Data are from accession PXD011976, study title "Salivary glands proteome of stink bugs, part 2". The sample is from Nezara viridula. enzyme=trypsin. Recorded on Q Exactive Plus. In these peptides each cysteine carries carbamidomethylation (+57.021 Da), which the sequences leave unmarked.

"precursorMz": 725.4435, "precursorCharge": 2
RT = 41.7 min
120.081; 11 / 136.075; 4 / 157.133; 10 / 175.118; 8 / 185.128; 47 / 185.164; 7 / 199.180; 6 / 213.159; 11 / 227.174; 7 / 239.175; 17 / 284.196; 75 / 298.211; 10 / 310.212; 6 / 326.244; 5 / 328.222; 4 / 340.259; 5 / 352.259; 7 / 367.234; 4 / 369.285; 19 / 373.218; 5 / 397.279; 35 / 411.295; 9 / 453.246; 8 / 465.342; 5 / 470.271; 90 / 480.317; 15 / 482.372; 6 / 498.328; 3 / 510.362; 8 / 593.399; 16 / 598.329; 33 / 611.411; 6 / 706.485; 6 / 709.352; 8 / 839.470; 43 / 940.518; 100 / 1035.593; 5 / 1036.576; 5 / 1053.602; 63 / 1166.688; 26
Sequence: LAVLLTLQQPPTR, 0.99
Mods: none | Monoisotopic mass: 1448.8715 Da | Precursor error: +0.7 ppm | Intensity explained: 87% | Bonds covered: 9 of 12 | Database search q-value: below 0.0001 | Protein: Eukaryotic translation initiation factor 3 subunit A (NEZAVI_LOCUS12718, A0A9P0HMB6) | Residues the ladder does not order: L1-A2, L7-Q8, P11-T12
Annotated peaks: 940.52 (y8), 470.27 (y4), 284.20 (b3), 1053.60 (y9), 185.13 (b2), 839.47 (y7), 397.28 (b4), 598.33 (y5), 1166.69 (y10), 369.29 (a4), 593.40 (b6-H2O), 213.16 (internal VL), 157.13 (a2), 175.12 (y1), 453.25 (y4-NH3), 510.36 (b5), 227.17 (internal LL), 185.16 (internal VL-CO), 482.37 (a5), 611.41 (b6), 310.21 (internal LLT-H2O), 199.18 (internal LL-CO), 706.49 (b7-H2O), 373.22 (y3), 1036.58 (y9-NH3), 326.24 (internal VLL), 1035.59 (y9-H2O), 328.22 (internal LLT)